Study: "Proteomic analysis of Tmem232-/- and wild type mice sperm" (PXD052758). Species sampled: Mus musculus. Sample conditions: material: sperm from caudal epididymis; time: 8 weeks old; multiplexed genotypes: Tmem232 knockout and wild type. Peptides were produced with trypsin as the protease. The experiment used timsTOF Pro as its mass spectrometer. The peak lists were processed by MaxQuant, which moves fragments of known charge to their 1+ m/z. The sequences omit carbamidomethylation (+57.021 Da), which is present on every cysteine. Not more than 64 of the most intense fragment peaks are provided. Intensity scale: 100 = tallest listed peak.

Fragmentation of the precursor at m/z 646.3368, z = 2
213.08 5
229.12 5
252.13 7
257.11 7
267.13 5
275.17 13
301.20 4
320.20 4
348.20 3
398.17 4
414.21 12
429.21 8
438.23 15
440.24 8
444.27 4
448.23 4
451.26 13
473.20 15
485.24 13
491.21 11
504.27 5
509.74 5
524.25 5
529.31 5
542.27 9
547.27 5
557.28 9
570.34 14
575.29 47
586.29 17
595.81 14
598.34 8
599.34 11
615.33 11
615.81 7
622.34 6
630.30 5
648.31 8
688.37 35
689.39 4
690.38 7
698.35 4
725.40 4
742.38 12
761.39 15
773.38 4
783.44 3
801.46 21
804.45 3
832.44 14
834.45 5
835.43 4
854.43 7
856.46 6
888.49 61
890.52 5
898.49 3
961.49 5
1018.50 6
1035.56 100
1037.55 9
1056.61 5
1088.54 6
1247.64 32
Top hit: (+26)-TEFSIIHYAGK, probability 75%
Peak identities:
229.12  a2
257.11  b2
275.17  y3
414.21  int. IHY
438.23  y4
451.26  int. SIIH
473.20  b4-H2O
491.21  b4
575.29  y5
586.29  b5-H2O
688.37  y6
801.46  y7
854.43  b7
888.49  y8
1035.56  y9
1088.54  b9